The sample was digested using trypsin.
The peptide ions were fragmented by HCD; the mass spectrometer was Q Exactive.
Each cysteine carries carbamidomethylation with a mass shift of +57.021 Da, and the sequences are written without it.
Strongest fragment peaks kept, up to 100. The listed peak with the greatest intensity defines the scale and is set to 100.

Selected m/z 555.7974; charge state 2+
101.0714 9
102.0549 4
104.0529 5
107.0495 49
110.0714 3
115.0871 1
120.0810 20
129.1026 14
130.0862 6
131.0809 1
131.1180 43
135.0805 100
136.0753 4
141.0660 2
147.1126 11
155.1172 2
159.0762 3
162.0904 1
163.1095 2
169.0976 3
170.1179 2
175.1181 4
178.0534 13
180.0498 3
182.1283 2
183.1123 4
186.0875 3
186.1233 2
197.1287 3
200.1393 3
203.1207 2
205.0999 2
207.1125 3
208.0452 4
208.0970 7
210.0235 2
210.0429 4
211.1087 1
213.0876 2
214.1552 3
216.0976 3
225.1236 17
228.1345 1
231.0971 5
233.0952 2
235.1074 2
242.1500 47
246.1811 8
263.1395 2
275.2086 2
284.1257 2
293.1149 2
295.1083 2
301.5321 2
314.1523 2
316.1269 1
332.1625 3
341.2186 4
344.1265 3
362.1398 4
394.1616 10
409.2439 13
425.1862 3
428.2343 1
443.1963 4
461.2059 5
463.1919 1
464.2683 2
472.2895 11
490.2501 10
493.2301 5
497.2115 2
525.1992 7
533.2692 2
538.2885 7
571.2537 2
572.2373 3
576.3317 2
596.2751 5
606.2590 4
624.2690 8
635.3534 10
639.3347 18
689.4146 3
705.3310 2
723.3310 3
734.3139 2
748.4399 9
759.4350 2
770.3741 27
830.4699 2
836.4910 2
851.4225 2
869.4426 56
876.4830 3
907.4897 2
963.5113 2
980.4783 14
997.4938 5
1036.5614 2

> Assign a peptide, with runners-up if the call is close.
LQVMTEYVK (99%)

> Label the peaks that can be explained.
147.1126	y1
246.1811	y2
409.2439	y3
538.2885	y4
639.3347	y5
770.3741	y6
869.4426	y7
997.4938	y8
242.1500	b2
341.2186	b3
129.1026	y1-H2O
130.0862	y1-NH3
980.4783	y8-NH3
490.2501	y8-H2O²⁺
225.1236	b2-NH3
214.1552	a2
314.1523	VMT-H2O internal
332.1625	VMT internal
344.1265	MTE-H2O internal
362.1398	MTE internal
394.1616	TEY internal
461.2059	VMTE internal
493.2301	TEYV internal
525.1992	MTEY internal
101.0714	imm(Q)
102.0549	imm(E)
104.0529	imm(M)
136.0753	imm(Y)
Probable co-eluting peptide: TGQNVEEAFLETAKK [z=3] - b2 159.0762, y2 275.2086, y5 576.3317, y6 689.4146, y7 836.4910, y9 1036.5614